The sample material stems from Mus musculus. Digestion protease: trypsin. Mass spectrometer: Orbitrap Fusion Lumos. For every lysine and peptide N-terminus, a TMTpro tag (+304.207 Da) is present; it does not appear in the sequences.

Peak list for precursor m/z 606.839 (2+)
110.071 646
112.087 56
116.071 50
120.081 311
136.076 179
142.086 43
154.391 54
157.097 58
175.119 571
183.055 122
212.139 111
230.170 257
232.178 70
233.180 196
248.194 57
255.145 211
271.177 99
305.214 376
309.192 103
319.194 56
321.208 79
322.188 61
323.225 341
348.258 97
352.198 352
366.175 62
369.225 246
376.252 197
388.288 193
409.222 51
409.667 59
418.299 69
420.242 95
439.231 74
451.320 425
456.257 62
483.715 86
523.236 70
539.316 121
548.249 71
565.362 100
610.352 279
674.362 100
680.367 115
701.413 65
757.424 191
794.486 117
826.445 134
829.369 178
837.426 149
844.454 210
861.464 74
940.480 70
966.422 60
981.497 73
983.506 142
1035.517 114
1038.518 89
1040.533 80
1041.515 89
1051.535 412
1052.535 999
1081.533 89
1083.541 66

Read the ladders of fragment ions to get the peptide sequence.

The precursor at m/z 606.839, charge 2+, has a neutral mass of 1211.663 Da.

Here is the y series, read from the C-terminus and starting from water plus a proton (19.018):
y1 175.119: +156.101 = R
y3 369.225: +194.106 = possibly P + P
y4 456.257: +87.032 = S
y6 674.362: +218.105 = a gap, perhaps A + F
y7 837.426: +163.064 = Y
From the end of the y ladder to the whole peptide (MH+): 375.24 = A with the terminal +304.21

b ladder as read from the N-terminus, with a proton (1.007) as the base:
b1 376.252: +375.245 = A with the terminal +304.21
b2 539.316: +163.064 = Y
b3 610.352: +71.036 = A
b4 757.424: +147.072 = F
b5 844.454: +87.030 = S
Gap from the last b ion to MH+ - H2O: 350.21 = an unresolved gap

Partial sequence: AYAFS[194.106 Da]R.

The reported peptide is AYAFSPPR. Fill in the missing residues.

- PP: calculated 194.106, observed 194.106
Peptide mass: 1211.662 Da (calculated).

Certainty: 0.99
Ions assigned: 112.09 = imm(R-NH3); 120.08 = imm(F); 136.08 = imm(Y); 175.12 = y1+; 255.15 = y2-NH3+; 305.21 = whole tag; 348.26 = a1+; 352.20 = y3-NH3+; 369.23 = y3+; 376.25 = b1+; 439.23 = y4-NH3+; 456.26 = y4+; 539.32 = b2+; 610.35 = b3+; 674.36 = y6+; 757.42 = b4+; 826.45 = b5-H2O+; 837.43 = y7+; 844.45 = b5+